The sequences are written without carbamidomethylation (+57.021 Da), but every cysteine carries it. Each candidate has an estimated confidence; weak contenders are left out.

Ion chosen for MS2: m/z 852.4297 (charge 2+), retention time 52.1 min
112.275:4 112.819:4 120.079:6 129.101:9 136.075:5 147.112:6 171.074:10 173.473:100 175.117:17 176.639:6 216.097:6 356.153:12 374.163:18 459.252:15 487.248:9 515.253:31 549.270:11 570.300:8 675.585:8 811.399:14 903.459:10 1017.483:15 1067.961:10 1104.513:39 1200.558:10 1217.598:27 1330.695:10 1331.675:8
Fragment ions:
y1 175.117
y4 515.253
y8 903.459
y9 1017.483
y10 1104.513
y11 1217.598
y12 1330.695
b4 374.163
b5 487.248
y11-NH3 1200.558
b4-H2O 356.153
a5 459.252
internal SQ 216.097
Candidate peptides: {"TGSQILSNSSLTPQDR": "good"}
Modified residues: none
Formula: C69H118N22O28
Error: -2.2 ppm
Share of listed intensity explained: 51%
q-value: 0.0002
Neutral mass: 1702.845 Da
Order taken from the database: T1-Q4, S9-T12, P13-D15

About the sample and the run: Sample: Labeo rohita. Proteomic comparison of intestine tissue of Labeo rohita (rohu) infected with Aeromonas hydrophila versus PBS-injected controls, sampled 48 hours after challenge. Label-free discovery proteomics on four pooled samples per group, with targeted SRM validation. Recorded for this sample: material: intestine tissue; treatment: vehicle (PBS injection); time: 48 hours post infection. Proteolysis: trypsin. How were the spectra acquired? On Orbitrap Fusion, using HCD.